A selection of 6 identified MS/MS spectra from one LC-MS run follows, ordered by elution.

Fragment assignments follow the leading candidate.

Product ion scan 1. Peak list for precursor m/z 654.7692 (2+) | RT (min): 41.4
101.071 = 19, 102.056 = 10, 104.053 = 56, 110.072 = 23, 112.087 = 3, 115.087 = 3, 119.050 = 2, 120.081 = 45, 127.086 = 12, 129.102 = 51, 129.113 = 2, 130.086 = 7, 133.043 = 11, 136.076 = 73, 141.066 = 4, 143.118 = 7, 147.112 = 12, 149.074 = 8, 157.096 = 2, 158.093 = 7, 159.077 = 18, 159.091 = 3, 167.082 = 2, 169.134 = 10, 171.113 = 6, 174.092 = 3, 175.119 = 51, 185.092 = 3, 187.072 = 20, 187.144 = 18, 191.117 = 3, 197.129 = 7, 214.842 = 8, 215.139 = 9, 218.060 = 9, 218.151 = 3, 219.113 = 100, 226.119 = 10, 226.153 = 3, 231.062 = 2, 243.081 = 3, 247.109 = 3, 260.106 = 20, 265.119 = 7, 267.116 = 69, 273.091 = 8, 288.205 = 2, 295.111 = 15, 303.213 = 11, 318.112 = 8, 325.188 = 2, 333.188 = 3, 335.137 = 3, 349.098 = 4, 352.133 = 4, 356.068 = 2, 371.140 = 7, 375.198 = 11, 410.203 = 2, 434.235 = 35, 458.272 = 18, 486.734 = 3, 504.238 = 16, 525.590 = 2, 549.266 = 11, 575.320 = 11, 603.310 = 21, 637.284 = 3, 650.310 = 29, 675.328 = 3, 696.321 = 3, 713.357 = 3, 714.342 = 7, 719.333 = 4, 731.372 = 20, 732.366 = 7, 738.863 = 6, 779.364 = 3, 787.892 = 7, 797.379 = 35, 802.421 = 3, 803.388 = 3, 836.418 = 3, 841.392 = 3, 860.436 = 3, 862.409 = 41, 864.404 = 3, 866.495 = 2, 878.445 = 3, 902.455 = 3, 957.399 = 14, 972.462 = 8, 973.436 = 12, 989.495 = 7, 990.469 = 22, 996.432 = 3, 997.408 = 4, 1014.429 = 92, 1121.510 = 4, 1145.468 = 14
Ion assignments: 104.053 (immonium M) | 112.087 (immonium R-NH3) | 120.081 (immonium F) | 129.113 (immonium R) | 133.043 (immonium C(cam)) | 136.076 (immonium Y) | 141.066 (internal SA-H2O) | 158.093 (y1-NH3+) | 159.077 (internal SA) | 175.119 (y1+) | 218.060 (internal GC[+57.0215]) | 267.116 (a2+) | 295.111 (b2+) | 333.188 (y3+) | 349.098 (internal MGC[+57.0215]) | 352.133 (b3+) | 434.235 (y4+) | 549.266 (y5+) | 650.310 (y6+) | 779.364 (y7-H2O+) | 797.379 (y7+) | 997.408 (y9-NH3+) | 1014.429 (y9+) | 1145.468 (y10+)
Best candidate: YMGC[+57.0215]FTDTSAR [secure]

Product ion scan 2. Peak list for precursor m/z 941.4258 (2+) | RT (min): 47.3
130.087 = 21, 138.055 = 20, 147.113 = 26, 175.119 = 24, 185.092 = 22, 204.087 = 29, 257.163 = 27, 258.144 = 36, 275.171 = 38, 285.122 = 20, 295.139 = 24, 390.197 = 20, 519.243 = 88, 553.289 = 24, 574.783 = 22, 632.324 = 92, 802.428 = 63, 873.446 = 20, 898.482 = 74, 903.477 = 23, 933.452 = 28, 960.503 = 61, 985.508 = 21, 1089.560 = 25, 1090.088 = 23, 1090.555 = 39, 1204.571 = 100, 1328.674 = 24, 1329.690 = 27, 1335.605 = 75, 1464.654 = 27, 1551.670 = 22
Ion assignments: 130.087 (y1-NH3+) | 147.113 (y1+) | 257.163 (y2-H2O+) | 258.144 (y2-NH3+) | 275.171 (y2+) | 390.197 (y3+) | 519.243 (y4+) | 632.324 (y5+) | 802.428 (y7+) | 903.477 (y8+) | 960.503 (y9+) | 1204.571 (y11+) | 1335.605 (y12+) | 1464.654 (y13+) | 1551.670 (y14+)
Best candidate: AGTTSEMDEGTGIIEDQK [secure]

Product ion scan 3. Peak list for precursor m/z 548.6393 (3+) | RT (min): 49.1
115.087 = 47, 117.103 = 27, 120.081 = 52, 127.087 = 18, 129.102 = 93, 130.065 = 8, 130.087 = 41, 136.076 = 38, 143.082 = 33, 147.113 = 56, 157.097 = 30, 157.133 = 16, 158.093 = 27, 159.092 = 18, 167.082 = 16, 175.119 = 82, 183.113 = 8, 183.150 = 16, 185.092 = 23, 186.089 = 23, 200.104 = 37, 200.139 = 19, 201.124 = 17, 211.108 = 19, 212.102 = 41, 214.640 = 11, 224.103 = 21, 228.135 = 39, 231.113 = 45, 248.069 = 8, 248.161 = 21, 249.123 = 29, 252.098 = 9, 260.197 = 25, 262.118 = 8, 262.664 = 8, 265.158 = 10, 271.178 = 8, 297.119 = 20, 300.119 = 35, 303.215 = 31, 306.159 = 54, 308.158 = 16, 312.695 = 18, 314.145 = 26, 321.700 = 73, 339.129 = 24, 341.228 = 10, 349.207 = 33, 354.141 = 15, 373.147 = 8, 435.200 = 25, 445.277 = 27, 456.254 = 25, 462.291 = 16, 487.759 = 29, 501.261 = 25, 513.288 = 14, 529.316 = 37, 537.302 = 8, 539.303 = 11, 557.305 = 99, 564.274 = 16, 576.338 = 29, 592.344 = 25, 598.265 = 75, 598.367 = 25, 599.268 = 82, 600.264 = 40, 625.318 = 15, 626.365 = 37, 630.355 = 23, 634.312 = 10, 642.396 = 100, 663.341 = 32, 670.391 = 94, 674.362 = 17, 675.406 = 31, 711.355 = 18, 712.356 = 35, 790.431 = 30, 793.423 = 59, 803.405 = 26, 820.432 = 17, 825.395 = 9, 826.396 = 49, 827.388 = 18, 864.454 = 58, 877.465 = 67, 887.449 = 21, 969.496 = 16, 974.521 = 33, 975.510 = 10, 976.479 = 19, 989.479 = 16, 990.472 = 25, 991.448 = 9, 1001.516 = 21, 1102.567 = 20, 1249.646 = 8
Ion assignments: 129.102 (y1-H2O+) | 130.087 (y1-NH3+) | 147.113 (y1+) | 157.133 (a2+) | 248.161 (y2+) | 300.119 (internal PSD) | 341.228 (b3+) | 349.207 (y3+) | 456.254 (b4+) | 462.291 (y4+) | 487.759 (y9++) | 539.303 (b5-H2O+) | 557.305 (b5+) | 576.338 (y5+) | 642.396 (a6+) | 670.391 (b6+) | 675.406 (y6+) | 790.431 (y7+) | 877.465 (y8+) | 969.496 (b9+) | 974.521 (y9+)
Best candidate: ALRDTLPSDVNLTTK [secure]
Looks chimeric with: DGPNIYEMR/2 at m/z 547.75, with 175.119 (y1+) | 306.159 (y2+) | 435.200 (y3+) | 598.265 (y4+) | 711.355 (y5+) | 825.395 (y6+)

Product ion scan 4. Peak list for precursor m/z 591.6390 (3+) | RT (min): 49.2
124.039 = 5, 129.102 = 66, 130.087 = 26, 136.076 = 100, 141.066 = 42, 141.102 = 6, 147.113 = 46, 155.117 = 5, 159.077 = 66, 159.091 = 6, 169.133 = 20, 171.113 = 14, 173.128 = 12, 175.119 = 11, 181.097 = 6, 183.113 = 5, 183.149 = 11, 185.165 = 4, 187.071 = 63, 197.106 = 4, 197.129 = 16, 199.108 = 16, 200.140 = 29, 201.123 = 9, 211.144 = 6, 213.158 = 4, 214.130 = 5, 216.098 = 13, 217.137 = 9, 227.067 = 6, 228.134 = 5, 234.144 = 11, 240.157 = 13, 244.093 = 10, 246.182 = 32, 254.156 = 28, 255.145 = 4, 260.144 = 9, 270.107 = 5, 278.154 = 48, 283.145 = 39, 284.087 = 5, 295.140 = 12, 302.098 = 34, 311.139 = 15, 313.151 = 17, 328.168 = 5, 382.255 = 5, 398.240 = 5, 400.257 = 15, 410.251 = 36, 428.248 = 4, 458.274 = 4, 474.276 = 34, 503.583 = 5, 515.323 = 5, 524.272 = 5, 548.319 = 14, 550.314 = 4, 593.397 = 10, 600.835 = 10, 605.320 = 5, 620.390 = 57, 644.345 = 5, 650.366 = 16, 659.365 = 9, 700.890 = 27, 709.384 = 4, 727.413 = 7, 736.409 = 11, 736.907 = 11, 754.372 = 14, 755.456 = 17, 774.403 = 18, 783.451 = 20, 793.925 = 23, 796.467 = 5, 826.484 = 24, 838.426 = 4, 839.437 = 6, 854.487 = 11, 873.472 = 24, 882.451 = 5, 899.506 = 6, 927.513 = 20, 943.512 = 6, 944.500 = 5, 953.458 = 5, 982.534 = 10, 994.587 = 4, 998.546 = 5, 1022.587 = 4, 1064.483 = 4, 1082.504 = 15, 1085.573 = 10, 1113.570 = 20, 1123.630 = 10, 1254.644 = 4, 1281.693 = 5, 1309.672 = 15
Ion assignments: 129.102 (y1-H2O+) | 130.087 (y1-NH3+) | 147.113 (y1+) | 159.077 (a2+) | 187.071 (b2+) | 260.144 (y2-H2O+) | 278.154 (y2+) | 284.087 (b3-H2O+) | 302.098 (b3+) | 328.168 (internal MPV) | 458.274 (internal TVTR) | 474.276 (y4+) | 550.314 (y10++) | 600.835 (y11++) | 605.320 (y5+) | 650.366 (y12++) | 700.890 (y13++) | 727.413 (y14-H2O++) | 736.409 (y14++) | 736.907 (y14++ M+1) | 793.925 (y15++) | 943.512 (y9+)
Best candidate: GEDATVTRPAVAMPVMK [secure]

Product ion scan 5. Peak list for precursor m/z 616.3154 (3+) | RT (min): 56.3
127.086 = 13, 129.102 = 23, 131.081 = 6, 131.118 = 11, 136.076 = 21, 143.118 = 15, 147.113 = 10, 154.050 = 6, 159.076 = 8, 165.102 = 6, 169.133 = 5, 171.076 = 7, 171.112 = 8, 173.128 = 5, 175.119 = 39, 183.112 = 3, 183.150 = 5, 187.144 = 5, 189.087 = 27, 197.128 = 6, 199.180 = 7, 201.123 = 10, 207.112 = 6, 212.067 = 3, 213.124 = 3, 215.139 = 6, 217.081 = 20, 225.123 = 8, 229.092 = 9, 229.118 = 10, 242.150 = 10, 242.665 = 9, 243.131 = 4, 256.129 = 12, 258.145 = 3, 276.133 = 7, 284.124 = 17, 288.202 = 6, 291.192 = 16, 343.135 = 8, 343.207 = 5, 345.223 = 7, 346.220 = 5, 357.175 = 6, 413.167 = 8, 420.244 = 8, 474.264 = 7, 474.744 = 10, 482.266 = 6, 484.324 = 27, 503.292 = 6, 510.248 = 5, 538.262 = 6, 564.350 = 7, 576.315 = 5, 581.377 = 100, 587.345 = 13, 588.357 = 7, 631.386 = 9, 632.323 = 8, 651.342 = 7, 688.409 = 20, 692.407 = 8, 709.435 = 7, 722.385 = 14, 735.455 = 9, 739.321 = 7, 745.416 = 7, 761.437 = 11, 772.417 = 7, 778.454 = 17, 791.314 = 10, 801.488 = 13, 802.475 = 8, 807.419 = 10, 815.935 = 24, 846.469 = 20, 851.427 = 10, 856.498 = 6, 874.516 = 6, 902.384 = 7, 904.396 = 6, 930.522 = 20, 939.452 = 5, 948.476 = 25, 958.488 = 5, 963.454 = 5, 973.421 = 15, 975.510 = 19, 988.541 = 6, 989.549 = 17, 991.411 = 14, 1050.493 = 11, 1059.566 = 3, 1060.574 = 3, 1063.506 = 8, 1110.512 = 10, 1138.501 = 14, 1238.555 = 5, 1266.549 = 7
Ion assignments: 175.119 (y1+) | 189.087 (a2+) | 217.081 (b2+) | 242.665 (y4++) | 288.202 (y2+) | 291.192 (y5++) | 420.244 (y7-NH3++) | 484.324 (y4+) | 564.350 (y5-NH3+) | 581.377 (y5+) | 692.407 (y6-NH3+) | 709.435 (y6+) | 772.417 (y13++) | 791.314 (b7+) | 807.419 (y14-NH3++) | 815.935 (y14++) | 856.498 (y7+) | 904.396 (b8+) | 973.421 (b9-H2O+) | 1110.512 (a10+) | 1138.501 (b10+) | 1266.549 (b11+)
Best candidate: SESSERDLSFQPPVLR [secure]

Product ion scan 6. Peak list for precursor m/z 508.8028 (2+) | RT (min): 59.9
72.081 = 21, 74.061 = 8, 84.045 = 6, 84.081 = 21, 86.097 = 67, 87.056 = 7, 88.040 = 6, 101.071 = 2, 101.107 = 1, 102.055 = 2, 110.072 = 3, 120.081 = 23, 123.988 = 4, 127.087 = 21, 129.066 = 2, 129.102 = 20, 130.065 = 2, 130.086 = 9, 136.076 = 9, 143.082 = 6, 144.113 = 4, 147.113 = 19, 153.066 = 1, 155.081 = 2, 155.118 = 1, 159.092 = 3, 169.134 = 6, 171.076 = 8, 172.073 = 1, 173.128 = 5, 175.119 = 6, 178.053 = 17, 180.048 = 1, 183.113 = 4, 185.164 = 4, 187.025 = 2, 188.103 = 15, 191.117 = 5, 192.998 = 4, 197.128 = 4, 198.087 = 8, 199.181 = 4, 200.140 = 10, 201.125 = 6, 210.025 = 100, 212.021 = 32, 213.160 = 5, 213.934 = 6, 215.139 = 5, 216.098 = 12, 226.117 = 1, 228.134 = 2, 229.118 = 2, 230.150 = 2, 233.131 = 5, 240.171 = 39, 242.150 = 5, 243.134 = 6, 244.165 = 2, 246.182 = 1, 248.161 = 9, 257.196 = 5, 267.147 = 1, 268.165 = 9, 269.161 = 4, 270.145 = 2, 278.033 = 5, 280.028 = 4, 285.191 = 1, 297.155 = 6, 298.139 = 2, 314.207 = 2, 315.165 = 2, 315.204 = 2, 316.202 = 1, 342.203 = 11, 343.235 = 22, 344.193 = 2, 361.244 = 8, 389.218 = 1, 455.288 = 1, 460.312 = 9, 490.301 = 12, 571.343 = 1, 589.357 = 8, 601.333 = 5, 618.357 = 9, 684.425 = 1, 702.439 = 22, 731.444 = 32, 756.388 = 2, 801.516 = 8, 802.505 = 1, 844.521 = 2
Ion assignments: 72.081 (immonium V) | 74.061 (immonium T) | 84.045 (immonium E-H2O) | 84.081 (immonium K-NH3) | 86.097 (immonium L/I) | 87.056 (a1+) | 101.107 (immonium K) | 102.055 (immonium E) | 129.102 (y1-H2O+) | 130.086 (y1-NH3+) | 147.113 (y1+) | 188.103 (a2+) | 198.087 (b2-H2O+) | 216.098 (b2+) | 230.150 (y2-H2O+) | 248.161 (y2+) | 297.155 (b3-H2O+) | 298.139 (b3-NH3+) | 314.207 (internal TVL) | 315.165 (b3+) | 342.203 (internal VLE) | 343.235 (y3-H2O+) | 361.244 (y3+) | 455.288 (internal LEVL) | 460.312 (y4+) | 571.343 (y5-H2O+) | 589.357 (y5+) | 684.425 (y6-H2O+) | 702.439 (y6+)
Best candidate: NTVLEVLTK [secure]

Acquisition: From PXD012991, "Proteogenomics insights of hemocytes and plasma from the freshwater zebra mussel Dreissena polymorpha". This sample is of Dreissena polymorpha origin. Proteins were digested with trypsin. MS instrument: Q Exactive.